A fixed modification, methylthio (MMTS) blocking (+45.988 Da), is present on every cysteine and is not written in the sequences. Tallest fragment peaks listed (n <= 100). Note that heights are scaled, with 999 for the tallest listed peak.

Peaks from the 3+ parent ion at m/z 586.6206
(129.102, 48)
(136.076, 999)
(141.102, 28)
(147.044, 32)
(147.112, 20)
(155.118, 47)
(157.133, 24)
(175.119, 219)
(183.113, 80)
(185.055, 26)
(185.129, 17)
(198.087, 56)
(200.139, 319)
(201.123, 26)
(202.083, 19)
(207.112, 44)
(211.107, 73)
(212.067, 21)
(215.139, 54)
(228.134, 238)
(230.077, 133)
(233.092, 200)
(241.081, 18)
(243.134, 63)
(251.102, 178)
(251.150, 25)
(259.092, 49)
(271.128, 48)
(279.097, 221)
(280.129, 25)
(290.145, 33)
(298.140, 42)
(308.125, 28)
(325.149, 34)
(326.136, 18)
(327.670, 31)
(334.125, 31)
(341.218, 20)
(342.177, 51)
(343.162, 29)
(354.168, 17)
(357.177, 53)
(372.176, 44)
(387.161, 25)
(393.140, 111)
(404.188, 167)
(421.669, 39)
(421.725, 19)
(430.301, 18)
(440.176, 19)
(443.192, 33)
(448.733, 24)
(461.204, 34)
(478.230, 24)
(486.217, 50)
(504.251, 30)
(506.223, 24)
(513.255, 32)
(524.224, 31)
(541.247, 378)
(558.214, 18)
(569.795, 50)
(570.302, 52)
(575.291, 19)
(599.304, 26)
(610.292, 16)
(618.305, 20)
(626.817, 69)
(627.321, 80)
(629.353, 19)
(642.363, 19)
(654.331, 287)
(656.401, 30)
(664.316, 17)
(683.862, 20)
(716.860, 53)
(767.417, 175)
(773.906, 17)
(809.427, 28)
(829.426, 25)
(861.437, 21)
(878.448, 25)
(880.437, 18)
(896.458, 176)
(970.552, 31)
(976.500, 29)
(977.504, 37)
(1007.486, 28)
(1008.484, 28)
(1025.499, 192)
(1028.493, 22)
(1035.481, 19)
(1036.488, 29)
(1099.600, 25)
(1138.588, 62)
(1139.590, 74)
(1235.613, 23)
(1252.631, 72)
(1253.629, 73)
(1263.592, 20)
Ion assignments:
mz,ion
136.076,Imm-Y
175.119,y1
200.139,int NI-CO
202.083,int DN-CO
215.139,int LE-CO
228.134,int NI
230.077,int DN
241.081,int EE-H2O
243.134,int LE
251.102,a2
251.150,int IH
259.092,int EE
271.128,y4++
279.097,b2
290.145,y2
327.670,y5++
341.218,int INL
342.177,int NIN
343.162,int DNI
354.168,int LEE-H2O
357.177,int NLE
372.176,int LEE
387.161,y3-NH3
393.140,b3
404.188,y3
448.733,y7++
478.230,a4
486.217,int NLEE
504.251,y8-H2O++
506.223,b4
513.255,y8++
524.224,y4-NH3
541.247,y4
569.795,y9++
570.302,y9++ 13C
618.305,y10-NH3++
626.817,y10++
627.321,y10++ 13C
654.331,y5
767.417,y6
878.448,y7-H2O
896.458,y7
1007.486,y8-H2O
1008.484,y8-H2O 13C
1025.499,y8
1138.588,y9
1139.590,y9 13C
1252.631,y10
1253.629,y10 13C
Possible identities:
  YDNINLEEIIHNDR (confidence 99%)
Elemental formula: C75H116N22O27 | Bond coverage: 12 of 13 | Neutral mass: 1756.840 Da

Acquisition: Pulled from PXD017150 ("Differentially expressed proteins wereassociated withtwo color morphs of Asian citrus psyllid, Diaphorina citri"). Sample origin: Diaphorina citri. The study compares protein profiles of blue and non-blue (gray and yellow) color morphs of the Asian citrus psyllid, which differ in flight capacity and in how efficiently they transmit the Huanglongbing-associated bacterium. It also asks how infection with that bacterium changes the abundance of immunity-related proteins in each morph. Proteins were cut into peptides with trypsin. Tandem mass spectra were obtained on Q Exactive.